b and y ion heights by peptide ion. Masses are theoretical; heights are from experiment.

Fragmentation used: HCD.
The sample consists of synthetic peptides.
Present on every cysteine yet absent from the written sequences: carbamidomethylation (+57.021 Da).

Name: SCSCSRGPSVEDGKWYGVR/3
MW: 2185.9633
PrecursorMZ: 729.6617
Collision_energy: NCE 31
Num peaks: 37
175.119 120 y1
248.070 240 b2
331.209 130 y3
335.102 30 b3
404.727 40 y6^2
433.238 210 y7^2
446.674 30 b8^2
490.190 50 b9^2
490.751 140 y8^2
494.272 290 y4
539.724 20 b10^2
555.272 70 y9^2
604.245 20 b11^2
604.807 40 y10^2
661.759 20 b12^2
680.352 659 y5
696.849 20 y12^2
725.360 50 y13^2
738.266 70 b6
754.317 20 b14^2
795.287 50 b7
803.410 40 y14^2
808.446 50 y6
846.926 130 y15^2
865.468 290 y7
926.942 260 y16^2
970.458 999 y17^2
979.372 110 b9
980.495 220 y8
1050.473 100 y18^2
1078.440 120 b10
1109.537 220 y9
1207.483 130 b11
1322.510 190 b12
1379.531 80 b13
1449.712 30 y13
1507.626 20 b14

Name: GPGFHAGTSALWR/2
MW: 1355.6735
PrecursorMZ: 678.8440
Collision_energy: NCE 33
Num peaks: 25
155.081 140 b2
175.119 220 y1
212.103 230 b3
359.171 60 b4
361.198 60 y2
474.282 40 y3
496.230 290 b5
499.762 529 y9^2
545.319 50 y4
567.267 150 b6
573.296 70 y10^2
601.807 60 y11^2
624.289 20 b7
632.352 90 y5
650.333 160 y12^2
725.337 30 b8
733.399 80 y6
790.421 819 y7
861.458 999 y8
883.406 50 b10
996.490 70 b11
998.517 460 y9
1145.585 90 y10
1182.569 20 b12
1202.607 130 y11

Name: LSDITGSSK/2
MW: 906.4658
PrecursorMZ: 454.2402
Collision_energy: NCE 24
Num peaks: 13
147.113 20 y1
201.123 430 b2
234.145 30 y2
316.150 170 b3
321.177 20 y3
378.198 130 y4
397.698 10 y8^2
429.234 30 b4
479.246 380 y5
530.282 10 b5
592.330 200 y6
707.357 989 y7
794.389 999 y8

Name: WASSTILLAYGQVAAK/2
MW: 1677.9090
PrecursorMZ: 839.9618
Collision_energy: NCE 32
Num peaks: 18
147.113 160 y1
218.150 110 y2
258.124 400 b2
289.187 230 y3
345.156 230 b3
388.255 200 y4
573.336 500 y6
646.320 140 b6
736.399 549 y7
759.404 50 b7
807.436 999 y8
920.520 859 y9
1033.604 999 y10
1146.688 330 y11
1247.736 220 y12
1334.768 130 y13
1421.800 370 y14
1492.837 100 y15

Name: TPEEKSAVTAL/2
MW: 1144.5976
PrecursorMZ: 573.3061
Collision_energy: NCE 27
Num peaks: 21
132.102 380 y1
199.108 210 b2
203.139 749 y2
304.187 370 y3
328.150 80 b3
372.182 20 b7^2
403.255 20 y4
421.716 140 b8^2
472.240 410 b9^2
507.759 999 b10^2
522.782 909 y10^2
585.288 90 b5
672.320 40 b6
689.419 60 y7
743.357 190 b7
818.462 130 y8
842.425 829 b8
943.473 579 b9
947.504 270 y9
1014.510 350 b10
1044.557 40 y10

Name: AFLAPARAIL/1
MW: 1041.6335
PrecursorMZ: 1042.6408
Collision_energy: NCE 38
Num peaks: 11
219.113 999 b2
245.186 45 y2
332.197 908 b3
403.234 212 b4
472.324 106 y4
640.414 242 y6
711.451 151 y7
727.425 424 b7
798.462 121 b8
824.535 61 y8
911.546 106 b9